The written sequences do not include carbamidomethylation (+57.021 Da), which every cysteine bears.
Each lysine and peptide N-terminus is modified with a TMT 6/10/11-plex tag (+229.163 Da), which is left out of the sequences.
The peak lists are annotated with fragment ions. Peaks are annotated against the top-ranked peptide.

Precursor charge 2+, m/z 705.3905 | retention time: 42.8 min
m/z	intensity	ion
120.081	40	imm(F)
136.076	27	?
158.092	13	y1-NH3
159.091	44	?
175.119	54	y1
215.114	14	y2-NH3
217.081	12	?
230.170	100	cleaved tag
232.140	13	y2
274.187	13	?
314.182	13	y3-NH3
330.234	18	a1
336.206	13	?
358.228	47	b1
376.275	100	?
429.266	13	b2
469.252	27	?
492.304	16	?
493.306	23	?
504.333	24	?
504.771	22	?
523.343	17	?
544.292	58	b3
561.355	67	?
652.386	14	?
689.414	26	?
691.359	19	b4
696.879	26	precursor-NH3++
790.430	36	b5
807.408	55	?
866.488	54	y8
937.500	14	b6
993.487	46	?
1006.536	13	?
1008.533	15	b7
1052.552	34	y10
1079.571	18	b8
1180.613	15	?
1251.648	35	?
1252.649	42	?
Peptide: QADFVFAAVGR
Conf.: 99%
Runners-up: none
Modified residues: only the fixed ones
Molecular formula: C62[13C]4H101N16[15N]O17
Theoretical neutral mass: 1408.7666 Da
Error: -0.1 ppm
Matched intensity: 48%
Backbone bonds with an ion: 10 of 10
Protein: Bifunctional protein FolD (folD, A0ABX6NIS6)
Species: Oceanidesulfovibrio marinus
Precursor neutral mass: 1408.766 Da
Order not fixed by the main ion series: none

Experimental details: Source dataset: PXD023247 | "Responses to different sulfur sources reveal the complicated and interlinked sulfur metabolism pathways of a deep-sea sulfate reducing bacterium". Material from Oceanidesulfovibrio marinus was analysed. The sample: run type: fraction series; strain: CS1; material: cells. Protein cleavage by trypsin. Instrument: Q Exactive Plus; fragmentation: HCD.